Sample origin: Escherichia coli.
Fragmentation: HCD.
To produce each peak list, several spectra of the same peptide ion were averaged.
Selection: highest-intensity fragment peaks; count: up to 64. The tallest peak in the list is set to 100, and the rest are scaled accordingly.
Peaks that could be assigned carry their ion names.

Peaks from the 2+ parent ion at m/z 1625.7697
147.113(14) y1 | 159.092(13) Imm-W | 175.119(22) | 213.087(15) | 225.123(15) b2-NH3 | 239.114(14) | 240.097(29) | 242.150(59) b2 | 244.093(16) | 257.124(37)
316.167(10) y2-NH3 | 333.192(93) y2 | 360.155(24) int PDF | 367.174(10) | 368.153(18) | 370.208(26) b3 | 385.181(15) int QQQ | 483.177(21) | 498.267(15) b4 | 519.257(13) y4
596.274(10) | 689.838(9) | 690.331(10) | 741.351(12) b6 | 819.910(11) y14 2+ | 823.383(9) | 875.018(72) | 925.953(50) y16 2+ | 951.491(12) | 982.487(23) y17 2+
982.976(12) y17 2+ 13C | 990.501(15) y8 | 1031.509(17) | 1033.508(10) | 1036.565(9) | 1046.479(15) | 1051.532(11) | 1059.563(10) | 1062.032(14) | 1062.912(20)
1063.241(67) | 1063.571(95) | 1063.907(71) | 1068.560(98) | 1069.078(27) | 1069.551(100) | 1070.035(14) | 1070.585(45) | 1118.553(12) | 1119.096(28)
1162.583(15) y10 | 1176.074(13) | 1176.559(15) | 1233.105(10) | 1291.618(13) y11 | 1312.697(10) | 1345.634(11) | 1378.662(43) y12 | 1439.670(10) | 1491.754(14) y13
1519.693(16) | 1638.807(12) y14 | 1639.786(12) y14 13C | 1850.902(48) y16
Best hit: IQQQQDIDNGM[Oxidation]LPDFISETASIRDADWK
Confidence: very high
Modifications: oxidation on M11